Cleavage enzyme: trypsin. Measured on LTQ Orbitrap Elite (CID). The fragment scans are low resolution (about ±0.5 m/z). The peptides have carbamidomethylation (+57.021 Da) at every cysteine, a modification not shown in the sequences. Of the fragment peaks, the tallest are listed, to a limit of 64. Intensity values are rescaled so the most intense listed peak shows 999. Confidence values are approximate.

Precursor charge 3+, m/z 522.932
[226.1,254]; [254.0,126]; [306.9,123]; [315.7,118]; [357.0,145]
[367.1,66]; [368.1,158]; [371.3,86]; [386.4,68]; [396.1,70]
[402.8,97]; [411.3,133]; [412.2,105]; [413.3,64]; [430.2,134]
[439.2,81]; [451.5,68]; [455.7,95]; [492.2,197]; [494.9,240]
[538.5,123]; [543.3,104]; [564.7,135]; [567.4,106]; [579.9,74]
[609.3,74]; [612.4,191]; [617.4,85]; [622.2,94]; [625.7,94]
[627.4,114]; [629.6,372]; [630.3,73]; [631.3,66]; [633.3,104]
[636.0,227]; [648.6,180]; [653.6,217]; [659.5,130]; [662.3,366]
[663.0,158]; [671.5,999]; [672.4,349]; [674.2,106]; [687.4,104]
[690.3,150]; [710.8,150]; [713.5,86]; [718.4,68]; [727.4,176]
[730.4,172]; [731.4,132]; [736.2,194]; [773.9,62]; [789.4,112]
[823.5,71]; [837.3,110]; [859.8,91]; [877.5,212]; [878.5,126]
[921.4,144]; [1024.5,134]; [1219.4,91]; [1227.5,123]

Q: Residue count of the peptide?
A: Length: 13 residues.

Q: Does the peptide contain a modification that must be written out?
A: No, none.

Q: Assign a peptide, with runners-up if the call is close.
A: PQVSMFFTHTFPK
ID confidence: 99%

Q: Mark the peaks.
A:
671.5	y11²⁺
662.3	b11²⁺
226.1	b2
877.5	y7
492.2	y4
730.4	y6
710.8	b12²⁺
690.3	b6
1024.5	y8
878.5	y7 isotope
538.5	b9²⁺
837.3	b7
543.3	b5
439.2	y7²⁺
579.9	b10-H2O²⁺

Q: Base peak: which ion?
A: The identity of the m/z 671.5 peak is y11²⁺: the last 11 residues (VSMFFTHTFPK), charge 2+.

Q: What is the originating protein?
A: Histidine-rich glycoprotein (HRG, P04196), residues 513 to 525.